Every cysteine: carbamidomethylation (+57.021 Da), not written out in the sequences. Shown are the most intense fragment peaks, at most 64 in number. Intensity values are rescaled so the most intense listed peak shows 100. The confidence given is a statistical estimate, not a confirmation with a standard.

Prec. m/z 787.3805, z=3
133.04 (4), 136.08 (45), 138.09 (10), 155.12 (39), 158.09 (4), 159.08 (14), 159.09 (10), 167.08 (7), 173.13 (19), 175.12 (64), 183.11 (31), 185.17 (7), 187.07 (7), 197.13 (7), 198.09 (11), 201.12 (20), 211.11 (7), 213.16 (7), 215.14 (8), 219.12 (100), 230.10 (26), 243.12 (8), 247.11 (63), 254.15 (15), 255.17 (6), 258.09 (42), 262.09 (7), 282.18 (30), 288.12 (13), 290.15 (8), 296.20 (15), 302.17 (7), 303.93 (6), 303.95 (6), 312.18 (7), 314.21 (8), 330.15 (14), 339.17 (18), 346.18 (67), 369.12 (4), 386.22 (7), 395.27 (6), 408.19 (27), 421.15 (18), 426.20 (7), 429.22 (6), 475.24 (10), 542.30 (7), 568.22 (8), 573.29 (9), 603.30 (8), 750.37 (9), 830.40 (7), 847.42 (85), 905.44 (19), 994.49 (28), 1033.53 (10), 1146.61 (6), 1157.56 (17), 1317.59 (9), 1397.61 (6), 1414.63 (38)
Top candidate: M(ox)VVLTVTGEPCYFPFQYHR (99%)
Formula: C109H158N26O29S2; Mass error: +2.8 ppm; Explained intensity: 77%; Protein: Coagulation factor XII (F12, F7DGR1); Location: 37-55; Observed mass: 2359.120 Da; Residues the ladder does not order: M1-V2, L4-E9
Ion assignments: 133.04 imm C(cam) | 136.08 imm Y | 158.09 y1-NH3 | 159.08 int. TG | 173.13 int. TV-CO | 175.12 y1 | 183.11 b2-CH4SO | 185.17 int. VL-CO | 187.07 int. GE | 197.13 int. LT-H2O | 201.12 int. TV | 213.16 int. VL | 215.14 int. LT | 219.12 a2 | 230.10 int. PC-CO | 247.11 b2 | 258.09 int. PC | 282.18 b3-CH4SO | 288.12 int. TGE | 296.20 int. VLT-H2O | 302.17 int. TVT | 312.18 y2 | 314.21 int. VLT | 346.18 b3 | 395.27 b4-CH4SO | 421.15 int. PCY | 475.24 y3 | 542.30 b5-H2O | 568.22 int. PCYF | 603.30 y4 | 750.37 y5 | 830.40 y6-NH3 | 847.42 y6 | 994.49 y7 | 1157.56 y8 | 1317.59 y9 | 1397.61 y10-NH3 | 1414.63 y10

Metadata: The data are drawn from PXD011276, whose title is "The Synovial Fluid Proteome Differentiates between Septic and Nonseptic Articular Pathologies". Biological source: Equus caballus. Sample details: material: synovial fluid; health: osteochondrosis; extract: ProteoMiner low-abundance protein enrichment, on-bead tryptic digest. Proteins were digested with trypsin. Instrument for these spectra: Q Exactive.